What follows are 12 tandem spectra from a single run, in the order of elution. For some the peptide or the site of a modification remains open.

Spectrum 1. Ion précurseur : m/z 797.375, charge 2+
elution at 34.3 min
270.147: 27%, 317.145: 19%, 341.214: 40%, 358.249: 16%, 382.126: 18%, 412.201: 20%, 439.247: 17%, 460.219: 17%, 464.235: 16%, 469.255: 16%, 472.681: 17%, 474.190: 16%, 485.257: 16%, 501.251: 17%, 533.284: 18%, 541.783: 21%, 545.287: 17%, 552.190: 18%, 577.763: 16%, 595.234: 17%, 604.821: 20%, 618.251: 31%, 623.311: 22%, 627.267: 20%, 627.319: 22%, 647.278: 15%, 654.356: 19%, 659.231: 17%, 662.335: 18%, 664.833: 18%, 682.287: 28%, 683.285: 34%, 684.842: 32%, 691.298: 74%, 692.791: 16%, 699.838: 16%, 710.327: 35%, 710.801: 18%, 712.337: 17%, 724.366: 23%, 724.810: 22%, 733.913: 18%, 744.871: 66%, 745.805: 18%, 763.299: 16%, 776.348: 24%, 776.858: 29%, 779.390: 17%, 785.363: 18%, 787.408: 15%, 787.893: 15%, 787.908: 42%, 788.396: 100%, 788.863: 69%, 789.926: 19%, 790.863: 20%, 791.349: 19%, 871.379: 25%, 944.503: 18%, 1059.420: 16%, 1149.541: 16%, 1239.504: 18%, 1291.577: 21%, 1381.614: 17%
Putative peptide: VIQC[+57.0215]FAETGQYQK + a sodium ion in place of a proton (+21.982 Da) (site open)
Reliability: uncertain, 40%
Peak annotations:
b4	501.251
y5	623.311
y10++	627.267
y11-H2O++	682.287
y11++	691.298
y6	724.366
prec-NH3++	788.863

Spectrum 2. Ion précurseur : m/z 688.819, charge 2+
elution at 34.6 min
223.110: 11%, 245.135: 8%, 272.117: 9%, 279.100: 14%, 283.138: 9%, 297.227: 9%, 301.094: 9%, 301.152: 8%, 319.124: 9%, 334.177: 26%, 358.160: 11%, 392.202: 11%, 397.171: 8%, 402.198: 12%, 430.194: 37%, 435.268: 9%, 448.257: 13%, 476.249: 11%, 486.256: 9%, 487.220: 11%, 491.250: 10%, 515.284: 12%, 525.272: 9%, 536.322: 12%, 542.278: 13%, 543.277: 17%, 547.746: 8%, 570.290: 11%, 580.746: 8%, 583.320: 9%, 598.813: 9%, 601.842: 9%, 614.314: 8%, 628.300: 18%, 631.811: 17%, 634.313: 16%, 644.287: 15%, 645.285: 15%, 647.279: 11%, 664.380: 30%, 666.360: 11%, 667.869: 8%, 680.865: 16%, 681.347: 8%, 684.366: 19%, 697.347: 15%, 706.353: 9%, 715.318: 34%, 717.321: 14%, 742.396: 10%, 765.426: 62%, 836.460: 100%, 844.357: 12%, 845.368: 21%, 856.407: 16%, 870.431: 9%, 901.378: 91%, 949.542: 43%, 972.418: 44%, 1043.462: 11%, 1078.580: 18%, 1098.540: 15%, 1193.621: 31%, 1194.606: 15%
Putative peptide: GLYAAGEAAC[+57.0215]ASVH
Reliability: probable, 90%
Peak annotations:
b3	334.177
y7++	358.160
a5	448.257
b5	476.249
y6	644.287
y7	715.318
y8	844.357
y9	901.378
y10	972.418
y11	1043.462

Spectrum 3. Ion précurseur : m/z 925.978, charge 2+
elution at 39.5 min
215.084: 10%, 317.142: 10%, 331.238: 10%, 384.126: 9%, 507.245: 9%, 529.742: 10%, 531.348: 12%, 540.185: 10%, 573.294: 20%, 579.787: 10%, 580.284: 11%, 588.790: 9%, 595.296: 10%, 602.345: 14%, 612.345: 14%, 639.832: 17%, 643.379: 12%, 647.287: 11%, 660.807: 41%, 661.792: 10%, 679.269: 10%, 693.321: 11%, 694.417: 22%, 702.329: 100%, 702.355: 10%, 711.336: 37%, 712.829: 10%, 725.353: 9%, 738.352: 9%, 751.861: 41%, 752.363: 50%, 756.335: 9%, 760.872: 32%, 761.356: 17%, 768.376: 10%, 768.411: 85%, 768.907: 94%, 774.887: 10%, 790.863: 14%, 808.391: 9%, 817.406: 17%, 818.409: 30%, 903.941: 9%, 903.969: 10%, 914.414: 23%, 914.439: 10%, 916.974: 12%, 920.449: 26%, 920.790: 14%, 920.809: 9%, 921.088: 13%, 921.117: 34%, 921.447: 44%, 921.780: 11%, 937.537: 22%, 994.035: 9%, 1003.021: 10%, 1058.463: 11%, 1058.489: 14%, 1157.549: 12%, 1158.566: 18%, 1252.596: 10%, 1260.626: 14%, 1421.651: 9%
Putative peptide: no confident match

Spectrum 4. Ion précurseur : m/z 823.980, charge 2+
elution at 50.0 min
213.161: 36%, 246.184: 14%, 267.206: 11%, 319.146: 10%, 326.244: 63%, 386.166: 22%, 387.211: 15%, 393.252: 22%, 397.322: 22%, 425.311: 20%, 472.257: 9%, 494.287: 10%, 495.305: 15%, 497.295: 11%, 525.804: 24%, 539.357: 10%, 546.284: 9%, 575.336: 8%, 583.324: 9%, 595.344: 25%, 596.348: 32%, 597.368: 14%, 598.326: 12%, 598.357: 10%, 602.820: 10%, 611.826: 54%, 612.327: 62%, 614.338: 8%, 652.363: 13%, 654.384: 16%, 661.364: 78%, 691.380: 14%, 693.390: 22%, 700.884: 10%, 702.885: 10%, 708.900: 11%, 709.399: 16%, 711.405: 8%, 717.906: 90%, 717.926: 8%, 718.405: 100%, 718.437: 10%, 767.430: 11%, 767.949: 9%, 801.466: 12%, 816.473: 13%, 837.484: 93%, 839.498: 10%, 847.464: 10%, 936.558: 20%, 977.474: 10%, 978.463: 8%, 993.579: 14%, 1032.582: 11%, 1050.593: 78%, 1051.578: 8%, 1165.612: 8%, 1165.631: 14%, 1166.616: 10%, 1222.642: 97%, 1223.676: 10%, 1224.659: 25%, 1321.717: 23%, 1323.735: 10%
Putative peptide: LVLVGDGGVGK[+57.0215]TTFVK
Reliability: favoured, 70%
Peak annotations:
b2	213.161
y2	246.184
b3	326.244
y3	393.252
a4	397.322
b4	425.311
y9++	497.295
y10++	525.804
y11++	583.324
y5	595.344
b6	597.368
y12-H2O++	602.820
y12++	611.826
y12++ isotope	612.327
y13-H2O++	652.363
b7	654.384
y13++	661.364
b8-H2O	693.390
y14-H2O++	708.900
y14-NH3++	709.399
b8	711.405
y14++	717.906
y14++ isotope	718.405
y15++	767.430
y7	837.484
y8	936.558
y9	993.579
y10-H2O	1032.582
y10	1050.593
y11	1165.612
y11 isotope	1166.616
y12	1222.642
y13	1321.717

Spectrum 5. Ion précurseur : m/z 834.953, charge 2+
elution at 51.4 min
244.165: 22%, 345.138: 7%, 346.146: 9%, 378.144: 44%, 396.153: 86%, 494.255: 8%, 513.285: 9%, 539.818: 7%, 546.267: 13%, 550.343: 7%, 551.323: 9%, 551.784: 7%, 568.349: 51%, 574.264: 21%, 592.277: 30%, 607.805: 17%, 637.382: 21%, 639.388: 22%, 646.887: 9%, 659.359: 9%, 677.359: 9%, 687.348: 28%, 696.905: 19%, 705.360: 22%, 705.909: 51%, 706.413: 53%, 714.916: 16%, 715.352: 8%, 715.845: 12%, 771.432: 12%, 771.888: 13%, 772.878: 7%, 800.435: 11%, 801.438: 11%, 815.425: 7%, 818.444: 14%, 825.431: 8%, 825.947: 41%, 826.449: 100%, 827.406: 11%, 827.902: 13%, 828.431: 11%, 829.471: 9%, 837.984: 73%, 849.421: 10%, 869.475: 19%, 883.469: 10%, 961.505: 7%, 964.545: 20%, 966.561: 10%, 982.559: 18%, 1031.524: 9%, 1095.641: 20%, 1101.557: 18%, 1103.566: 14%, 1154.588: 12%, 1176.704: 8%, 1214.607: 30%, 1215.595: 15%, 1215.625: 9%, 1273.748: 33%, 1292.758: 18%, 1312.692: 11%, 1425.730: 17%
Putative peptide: no peptide assigned

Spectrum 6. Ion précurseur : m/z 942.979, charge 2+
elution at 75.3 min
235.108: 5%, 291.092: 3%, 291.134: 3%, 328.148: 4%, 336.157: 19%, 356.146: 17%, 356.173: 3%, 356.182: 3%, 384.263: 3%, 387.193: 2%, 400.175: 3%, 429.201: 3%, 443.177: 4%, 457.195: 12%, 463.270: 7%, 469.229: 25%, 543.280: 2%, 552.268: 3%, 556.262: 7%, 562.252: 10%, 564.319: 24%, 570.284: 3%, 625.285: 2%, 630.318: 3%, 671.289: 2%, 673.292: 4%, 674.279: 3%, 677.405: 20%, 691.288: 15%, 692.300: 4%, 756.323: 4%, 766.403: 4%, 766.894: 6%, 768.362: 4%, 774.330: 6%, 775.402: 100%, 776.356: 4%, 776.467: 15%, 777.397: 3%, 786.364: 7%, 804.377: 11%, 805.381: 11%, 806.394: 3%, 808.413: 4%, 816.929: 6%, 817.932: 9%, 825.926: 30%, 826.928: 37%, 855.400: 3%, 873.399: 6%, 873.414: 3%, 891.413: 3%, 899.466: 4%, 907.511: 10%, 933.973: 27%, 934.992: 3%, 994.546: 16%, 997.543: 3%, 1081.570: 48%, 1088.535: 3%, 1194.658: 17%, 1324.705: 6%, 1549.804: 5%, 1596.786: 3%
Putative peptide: SFTPEEISSMVLTK[+57.0215]MK
Reliability: favoured, 65%
Other candidates: SFTPEEISSMVLTKM[+57.0215]K - outside chance, 5%
Peak annotations under the best match:
b2	235.108
b3	336.157
internal-PEE	356.146
internal-TPEE	457.195
y3	463.270
internal-PEEI	469.229
internal-PEEIS	556.262
b5	562.252
y4	564.319
b6-H2O	673.292
y5	677.405
b6	691.288
y13-H2O++	766.403
y13-NH3++	766.894
y13++	775.402
y6	776.467
b7-H2O	786.364
b7	804.377
b7 isotope	805.381
y14-H2O++	816.929
y14++	825.926
b8-H2O	873.399
b8	891.413
y15++	899.466
y7	907.511
prec-H2O++	933.973
y8	994.546
y9	1081.570
y10	1194.658
y13	1549.804

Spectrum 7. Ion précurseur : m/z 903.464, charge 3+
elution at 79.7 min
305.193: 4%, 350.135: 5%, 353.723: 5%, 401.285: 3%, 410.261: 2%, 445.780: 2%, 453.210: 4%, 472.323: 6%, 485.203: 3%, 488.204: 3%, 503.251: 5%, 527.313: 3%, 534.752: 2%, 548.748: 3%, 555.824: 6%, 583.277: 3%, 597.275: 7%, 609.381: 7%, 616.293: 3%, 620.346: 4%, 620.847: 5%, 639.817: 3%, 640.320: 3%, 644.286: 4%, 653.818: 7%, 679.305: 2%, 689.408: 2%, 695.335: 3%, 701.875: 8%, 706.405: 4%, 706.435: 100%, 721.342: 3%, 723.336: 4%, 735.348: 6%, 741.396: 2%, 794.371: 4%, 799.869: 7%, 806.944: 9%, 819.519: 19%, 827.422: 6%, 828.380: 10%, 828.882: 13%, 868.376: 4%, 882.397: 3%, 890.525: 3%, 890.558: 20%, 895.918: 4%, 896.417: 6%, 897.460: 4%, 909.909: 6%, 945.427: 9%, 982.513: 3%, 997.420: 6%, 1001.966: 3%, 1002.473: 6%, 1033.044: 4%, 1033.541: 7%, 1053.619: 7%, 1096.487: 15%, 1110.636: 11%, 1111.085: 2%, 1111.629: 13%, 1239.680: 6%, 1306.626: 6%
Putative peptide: LDSGDGVTHDVPIYEGYALPHAILR
Reliability: secure, 99%
Peak annotations:
y5++	305.193
internal-YEG	350.135
y6++	353.723
y3	401.285
y7++	410.261
y8++	445.780
internal-VTHD	453.210
y4	472.323
b5	488.204
internal-PIYE	503.251
y9++	527.313
b11++	548.748
y10++	555.824
b12++	597.275
y5	609.381
a7	616.293
y11++	620.346
y11++ isotope	620.847
b7	644.286
b13++	653.818
y6-NH3	689.408
y12++	701.875
y6	706.435
internal-PIYEGY	723.336
b14++	735.348
b15++	799.869
y14++	806.944
y7	819.519
y23+++	827.422
b16++	828.380
b16++ isotope	828.882
b9	882.397
y8	890.558
prec-H2O+++	897.460
b17++	909.909
b18++	945.427
y17++	982.513
b10	997.420
b19++	1001.966
b19++ isotope	1002.473
y18++	1033.044
y18++ isotope	1033.541
y9	1053.619
b11	1096.487
y10	1110.636
y20++	1111.085
y11	1239.680
b13	1306.626

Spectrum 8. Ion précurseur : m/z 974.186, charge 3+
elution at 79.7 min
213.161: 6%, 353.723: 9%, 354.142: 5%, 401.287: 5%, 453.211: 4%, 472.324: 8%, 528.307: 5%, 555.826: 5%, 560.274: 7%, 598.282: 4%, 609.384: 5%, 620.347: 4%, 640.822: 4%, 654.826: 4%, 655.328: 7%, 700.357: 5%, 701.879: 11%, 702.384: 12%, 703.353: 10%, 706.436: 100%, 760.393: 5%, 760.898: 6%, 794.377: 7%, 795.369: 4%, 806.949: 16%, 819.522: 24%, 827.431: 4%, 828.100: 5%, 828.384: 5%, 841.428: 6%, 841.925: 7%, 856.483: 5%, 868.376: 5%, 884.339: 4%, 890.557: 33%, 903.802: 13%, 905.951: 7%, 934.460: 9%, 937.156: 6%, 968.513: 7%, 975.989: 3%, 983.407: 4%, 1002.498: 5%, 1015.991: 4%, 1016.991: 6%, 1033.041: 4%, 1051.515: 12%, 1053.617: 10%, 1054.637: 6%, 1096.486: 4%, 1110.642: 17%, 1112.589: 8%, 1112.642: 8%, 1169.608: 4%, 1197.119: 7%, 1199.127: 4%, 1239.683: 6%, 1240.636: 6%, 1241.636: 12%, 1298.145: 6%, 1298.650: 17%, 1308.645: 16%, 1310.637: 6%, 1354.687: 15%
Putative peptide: IVLDSGDGVTHDVPIYEGYALPHAILR
Reliability: secure, 99%
Peak annotations:
b2	213.161
y6++	353.723
internal-THD	354.142
y3	401.287
internal-VTHD	453.211
y4	472.324
b5	528.307
y10++	555.826
internal-PIYEG	560.274
y5	609.384
y11++	620.347
b13++	654.826
b7	700.357
y12++	701.879
y12++ isotope	702.384
b14++	703.353
y6	706.436
y14++	806.949
y7	819.522
b16++	841.428
b16++ isotope	841.925
y15++	856.483
y8	890.557
b17++	905.951
b18++	934.460
prec-NH3+++	968.513
b19++	1015.991
y18++	1033.041
b20++	1051.515
y9	1053.617
y10	1110.642
y22++	1197.119
y11	1239.683
y23++	1240.636
y24++	1298.145
y24++ isotope	1298.650
b13	1308.645
y25++	1354.687

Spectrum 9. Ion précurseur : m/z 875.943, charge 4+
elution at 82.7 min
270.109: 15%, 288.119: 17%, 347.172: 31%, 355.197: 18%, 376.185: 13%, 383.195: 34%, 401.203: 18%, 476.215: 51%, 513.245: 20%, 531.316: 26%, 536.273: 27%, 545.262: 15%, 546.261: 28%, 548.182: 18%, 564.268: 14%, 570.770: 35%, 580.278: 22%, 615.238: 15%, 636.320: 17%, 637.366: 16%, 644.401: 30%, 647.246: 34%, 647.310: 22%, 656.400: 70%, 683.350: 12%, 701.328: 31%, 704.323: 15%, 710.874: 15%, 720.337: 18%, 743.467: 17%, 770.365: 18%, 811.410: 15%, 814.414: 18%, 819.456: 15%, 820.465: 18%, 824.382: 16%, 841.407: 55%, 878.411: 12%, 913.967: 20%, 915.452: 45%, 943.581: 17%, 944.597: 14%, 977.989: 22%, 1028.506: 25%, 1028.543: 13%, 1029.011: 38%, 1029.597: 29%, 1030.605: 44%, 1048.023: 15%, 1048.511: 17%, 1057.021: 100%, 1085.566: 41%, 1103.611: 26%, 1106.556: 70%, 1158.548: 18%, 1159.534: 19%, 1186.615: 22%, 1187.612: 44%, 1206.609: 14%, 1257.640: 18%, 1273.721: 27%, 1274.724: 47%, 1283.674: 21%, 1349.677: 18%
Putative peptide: unassigned

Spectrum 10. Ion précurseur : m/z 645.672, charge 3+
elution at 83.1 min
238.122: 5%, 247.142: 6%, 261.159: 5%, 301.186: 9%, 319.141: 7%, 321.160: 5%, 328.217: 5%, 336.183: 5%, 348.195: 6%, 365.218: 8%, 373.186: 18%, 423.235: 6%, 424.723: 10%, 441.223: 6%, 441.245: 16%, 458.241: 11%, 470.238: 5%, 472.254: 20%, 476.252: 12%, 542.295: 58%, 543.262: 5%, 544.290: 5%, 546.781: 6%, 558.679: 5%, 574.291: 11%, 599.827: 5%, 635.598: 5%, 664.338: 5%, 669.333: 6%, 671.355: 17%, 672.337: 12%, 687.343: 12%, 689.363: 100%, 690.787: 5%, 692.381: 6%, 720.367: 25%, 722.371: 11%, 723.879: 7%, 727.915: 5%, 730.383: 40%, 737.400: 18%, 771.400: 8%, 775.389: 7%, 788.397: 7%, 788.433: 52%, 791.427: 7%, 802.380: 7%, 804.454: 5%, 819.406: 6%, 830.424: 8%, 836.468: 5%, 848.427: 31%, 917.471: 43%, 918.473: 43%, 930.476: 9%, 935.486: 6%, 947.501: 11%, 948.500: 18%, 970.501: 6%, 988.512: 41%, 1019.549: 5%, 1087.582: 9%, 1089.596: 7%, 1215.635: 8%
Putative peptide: FLSQPFQVAEVFTGT[-18.0106]PGK
Reliability: probable, 85%
Peak annotations:
internal-VF	247.142
b2	261.159
y3	301.186
y7-H2O++	336.183
b3	348.195
internal-QPF	373.186
y5-H2O	423.235
y5	441.245
b4-H2O	458.241
internal-PFQV	472.254
b4	476.252
y6	542.295
y11++	544.290
y7-H2O	671.355
y7-NH3	672.337
y7	689.363
a6	692.381
b6	720.367
y14++	730.383
y8-NH3	771.400
y8	788.433
b7-H2O	830.424
b7	848.427
y9	917.471
y9 isotope	918.473
b8-NH3	930.476
b8	947.501
y10-H2O	970.501
y10	988.512
y11	1087.582
y12	1215.635

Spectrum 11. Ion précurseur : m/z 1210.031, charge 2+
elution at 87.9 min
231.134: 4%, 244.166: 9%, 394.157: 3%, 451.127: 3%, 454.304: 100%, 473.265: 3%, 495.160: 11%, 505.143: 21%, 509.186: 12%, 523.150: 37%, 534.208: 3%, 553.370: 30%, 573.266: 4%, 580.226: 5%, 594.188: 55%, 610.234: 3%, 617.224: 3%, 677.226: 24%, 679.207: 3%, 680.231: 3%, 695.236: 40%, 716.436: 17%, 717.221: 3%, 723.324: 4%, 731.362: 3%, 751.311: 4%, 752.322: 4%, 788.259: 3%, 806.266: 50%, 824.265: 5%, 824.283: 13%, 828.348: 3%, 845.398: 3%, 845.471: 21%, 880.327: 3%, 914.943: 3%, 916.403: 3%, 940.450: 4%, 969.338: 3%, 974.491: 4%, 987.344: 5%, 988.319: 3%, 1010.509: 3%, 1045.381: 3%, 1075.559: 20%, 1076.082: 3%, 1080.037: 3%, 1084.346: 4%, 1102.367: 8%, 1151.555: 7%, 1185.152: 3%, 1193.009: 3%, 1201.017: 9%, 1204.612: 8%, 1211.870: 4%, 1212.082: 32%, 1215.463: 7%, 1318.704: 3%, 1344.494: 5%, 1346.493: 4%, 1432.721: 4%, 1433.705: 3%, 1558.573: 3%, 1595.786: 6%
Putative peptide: C[+39.9949]DTYATEYDLETEEYVPLPK
Reliability: favoured, 70%
Peak annotations:
y2	244.166
y4	454.304
b4-H2O	505.143
internal-TEYD	509.186
b4	523.150
y5	553.370
b5	594.188
b6-H2O	677.226
b6	695.236
y6	716.436
b7-H2O	806.266
b7	824.283
y7	845.471
y16-NH3++	940.450
b8-H2O	969.338
b8	987.344
y9	1075.559
b9	1102.367
prec-H2O++	1201.017
y10	1204.612
b10	1215.463
b11	1344.494
y12	1432.721
y13	1595.786

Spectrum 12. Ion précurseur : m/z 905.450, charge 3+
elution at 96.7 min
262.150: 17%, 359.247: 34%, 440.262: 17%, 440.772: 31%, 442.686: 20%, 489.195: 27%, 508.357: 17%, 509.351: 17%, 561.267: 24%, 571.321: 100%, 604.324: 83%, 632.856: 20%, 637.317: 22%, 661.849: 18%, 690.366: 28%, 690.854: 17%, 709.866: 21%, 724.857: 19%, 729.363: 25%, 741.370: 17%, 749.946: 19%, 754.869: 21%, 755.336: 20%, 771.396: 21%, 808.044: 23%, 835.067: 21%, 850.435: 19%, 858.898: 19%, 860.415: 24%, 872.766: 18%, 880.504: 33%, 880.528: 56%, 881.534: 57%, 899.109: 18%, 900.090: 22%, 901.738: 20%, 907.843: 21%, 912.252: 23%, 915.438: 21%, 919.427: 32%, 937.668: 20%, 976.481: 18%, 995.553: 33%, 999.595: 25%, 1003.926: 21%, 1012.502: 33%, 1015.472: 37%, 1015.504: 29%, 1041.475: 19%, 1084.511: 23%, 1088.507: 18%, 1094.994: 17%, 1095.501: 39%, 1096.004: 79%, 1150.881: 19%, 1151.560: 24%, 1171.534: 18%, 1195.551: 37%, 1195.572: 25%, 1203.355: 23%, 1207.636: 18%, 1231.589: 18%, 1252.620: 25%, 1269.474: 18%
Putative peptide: VLLSIC[+57.0215]SLLC[+57.0215]DPNPDDPLVPDIAR with a sodium ion in place of a proton (+21.982 Da); the site is not settled
Reliability: uncertain, 40%
Peak annotations:
y3	359.247
y8++	440.772
b5-H2O	508.357
y5	571.321
y11++	604.324
internal-PDDPLV	637.317
y13++	709.866
y8	880.528
y8 isotope	881.534
y9	995.553
b9	999.595
y19++	1094.994
y19++ isotope	1095.501
y19++ 2nd isotope	1096.004
y20++	1151.560
y11	1207.636

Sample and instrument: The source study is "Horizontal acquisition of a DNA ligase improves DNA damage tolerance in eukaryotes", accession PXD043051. Taxonomy: Adineta vaga. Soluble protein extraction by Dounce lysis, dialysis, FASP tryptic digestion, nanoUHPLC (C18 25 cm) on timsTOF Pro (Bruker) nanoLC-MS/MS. Sample conditions: material: whole animal soluble protein extract. Enzymatic digestion was performed using trypsin. These spectra were measured on timsTOF Pro.